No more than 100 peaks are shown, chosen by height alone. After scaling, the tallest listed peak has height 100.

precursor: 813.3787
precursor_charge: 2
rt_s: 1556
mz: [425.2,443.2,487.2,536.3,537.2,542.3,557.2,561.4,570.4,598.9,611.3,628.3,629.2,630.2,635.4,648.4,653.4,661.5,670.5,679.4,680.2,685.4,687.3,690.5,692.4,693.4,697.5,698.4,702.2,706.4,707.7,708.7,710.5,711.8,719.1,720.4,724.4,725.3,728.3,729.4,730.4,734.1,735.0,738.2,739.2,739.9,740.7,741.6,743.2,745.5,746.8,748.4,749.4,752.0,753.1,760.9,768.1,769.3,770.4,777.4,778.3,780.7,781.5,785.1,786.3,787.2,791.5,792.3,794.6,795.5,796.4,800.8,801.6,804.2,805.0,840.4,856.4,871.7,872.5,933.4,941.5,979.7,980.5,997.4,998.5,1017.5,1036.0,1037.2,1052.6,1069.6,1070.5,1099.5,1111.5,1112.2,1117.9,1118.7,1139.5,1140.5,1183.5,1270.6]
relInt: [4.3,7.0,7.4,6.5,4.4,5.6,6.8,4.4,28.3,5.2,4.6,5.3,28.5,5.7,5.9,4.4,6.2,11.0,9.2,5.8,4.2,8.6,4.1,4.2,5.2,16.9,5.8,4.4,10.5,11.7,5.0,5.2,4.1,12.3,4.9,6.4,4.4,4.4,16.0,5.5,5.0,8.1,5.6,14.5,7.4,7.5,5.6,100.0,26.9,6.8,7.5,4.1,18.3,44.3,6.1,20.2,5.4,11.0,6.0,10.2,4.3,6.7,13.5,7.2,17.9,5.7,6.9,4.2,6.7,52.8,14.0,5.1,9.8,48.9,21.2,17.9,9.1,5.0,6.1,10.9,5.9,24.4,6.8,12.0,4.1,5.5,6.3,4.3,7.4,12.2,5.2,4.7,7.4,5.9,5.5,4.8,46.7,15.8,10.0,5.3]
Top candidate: TIGHGQVFTQNSSYS
Match confidence: 0.99
Modifications: none | Calculated mass: 1624.7481 Da | Error: -3.3 ppm | Share of listed intensity explained: 26% | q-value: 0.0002 | Observed mass: 1624.743 Da | Residues the ladder does not order: T1-I2, G3-V7, S13-Y14
Explained peaks: 425.2 = y4-18, 443.2 = y4, 557.2 = y5, 685.4 = y6, 693.4 = b7, 706.4 = y13^2, 752.0 = b14-18^2, 760.9 = b14^2, 769.3 = y7-17, 770.4 = y7-17+i, 786.3 = y7, 787.2 = y7+i, 804.2 = parent-18^2, 840.4 = b8, 933.4 = y8, 941.5 = b9, 1052.6 = b10-17, 1069.6 = b10, 1070.5 = b10+i, 1183.5 = b11, 1270.6 = b12

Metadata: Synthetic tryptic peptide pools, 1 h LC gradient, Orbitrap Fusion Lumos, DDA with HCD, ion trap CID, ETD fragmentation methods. Experimental condition: run type: standard; material: synthetic tryptic peptide pool. Fragmentation method: CID. Low-resolution MS/MS; allow 0.5 m/z on fragment masses. Origin: chemical peptide synthesis.